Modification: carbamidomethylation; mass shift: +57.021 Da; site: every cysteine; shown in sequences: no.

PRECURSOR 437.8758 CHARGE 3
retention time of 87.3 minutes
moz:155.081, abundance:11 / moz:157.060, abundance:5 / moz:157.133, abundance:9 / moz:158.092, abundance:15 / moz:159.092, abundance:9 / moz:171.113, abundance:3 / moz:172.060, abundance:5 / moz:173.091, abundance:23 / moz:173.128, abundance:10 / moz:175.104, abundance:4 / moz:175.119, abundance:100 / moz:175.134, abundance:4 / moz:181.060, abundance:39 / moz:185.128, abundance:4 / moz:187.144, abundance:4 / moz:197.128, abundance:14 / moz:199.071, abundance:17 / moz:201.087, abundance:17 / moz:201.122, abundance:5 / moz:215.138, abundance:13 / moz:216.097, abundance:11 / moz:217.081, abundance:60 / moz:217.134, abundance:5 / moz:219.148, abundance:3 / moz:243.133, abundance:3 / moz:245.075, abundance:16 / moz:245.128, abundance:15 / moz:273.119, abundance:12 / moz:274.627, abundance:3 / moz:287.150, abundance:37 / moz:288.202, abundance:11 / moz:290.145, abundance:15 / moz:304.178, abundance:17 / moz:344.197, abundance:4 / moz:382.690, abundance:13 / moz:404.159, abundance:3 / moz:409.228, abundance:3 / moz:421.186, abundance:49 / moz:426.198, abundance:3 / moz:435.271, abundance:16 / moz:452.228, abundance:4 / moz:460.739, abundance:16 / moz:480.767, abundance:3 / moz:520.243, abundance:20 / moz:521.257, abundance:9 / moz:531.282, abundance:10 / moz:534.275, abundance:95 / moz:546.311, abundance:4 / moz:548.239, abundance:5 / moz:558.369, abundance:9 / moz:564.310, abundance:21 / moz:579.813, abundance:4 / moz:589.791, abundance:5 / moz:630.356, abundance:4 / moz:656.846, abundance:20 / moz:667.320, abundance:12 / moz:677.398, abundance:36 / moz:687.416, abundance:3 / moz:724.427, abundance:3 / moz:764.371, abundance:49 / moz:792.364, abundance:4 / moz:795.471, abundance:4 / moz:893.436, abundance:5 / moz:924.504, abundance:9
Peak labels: y1-NH3 at 158.092, y1 at 175.119, a2 at 217.081, internal PF-CO at 217.134, b2 at 245.075, internal PF at 245.128, y2-NH3 at 273.119, b4++ at 274.627, y2 at 290.145, internal FR at 304.178, internal PFV at 344.197, y6++ at 382.690, y3-NH3 at 404.159, y3 at 421.186, y7-NH3++ at 452.228, y7++ at 460.739, y8++ at 534.275, b4 at 548.239, y9-H2O++ at 589.791, y5 at 667.320, y6 at 764.371, b6 at 792.364
First choice: DEFRPFVMDR 99%
Mods: none | Intensity explained: 53% | Backbone bonds with an ion: 8 of 9 | Source protein: Segregation and condensation protein A (scpA, Q5LQI9) | Residues: 191-200 | Species: Ruegeria pomeroyi

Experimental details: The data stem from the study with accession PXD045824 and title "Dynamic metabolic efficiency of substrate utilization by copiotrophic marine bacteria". Organisms in this study: Alteromonas macleodii and Ruegeria pomeroyi DSS-3. The protease used was trypsin. Spectra from Orbitrap Fusion.